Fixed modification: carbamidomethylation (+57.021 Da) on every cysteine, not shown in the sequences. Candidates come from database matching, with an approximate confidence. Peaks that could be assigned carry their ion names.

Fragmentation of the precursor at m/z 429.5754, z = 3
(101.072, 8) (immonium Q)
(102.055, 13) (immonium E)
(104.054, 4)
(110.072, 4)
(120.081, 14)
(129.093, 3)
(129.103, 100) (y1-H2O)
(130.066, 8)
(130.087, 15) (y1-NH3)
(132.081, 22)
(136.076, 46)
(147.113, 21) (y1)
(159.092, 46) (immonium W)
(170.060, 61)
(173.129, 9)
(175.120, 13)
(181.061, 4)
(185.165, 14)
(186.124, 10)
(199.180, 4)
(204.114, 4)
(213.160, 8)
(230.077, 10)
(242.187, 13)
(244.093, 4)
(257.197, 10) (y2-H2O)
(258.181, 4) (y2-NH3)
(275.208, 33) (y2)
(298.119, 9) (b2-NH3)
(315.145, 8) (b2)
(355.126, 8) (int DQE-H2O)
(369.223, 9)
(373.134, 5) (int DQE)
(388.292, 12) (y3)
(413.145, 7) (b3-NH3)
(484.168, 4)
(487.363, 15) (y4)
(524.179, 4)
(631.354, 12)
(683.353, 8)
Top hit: WQDQELVIKK [almost certain, 99%]
Calculated mass: 1285.7030 Da | Intensity explained: 52% | Protein match: RNA-binding La domain-containing protein (NCU08295, Q7SA91) | Residues: 243-252

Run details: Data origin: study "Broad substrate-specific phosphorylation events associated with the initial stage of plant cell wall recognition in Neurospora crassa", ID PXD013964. The sample originates from Neurospora crassa. The proteins had been digested by trypsin. Analysis was carried out on Q Exactive.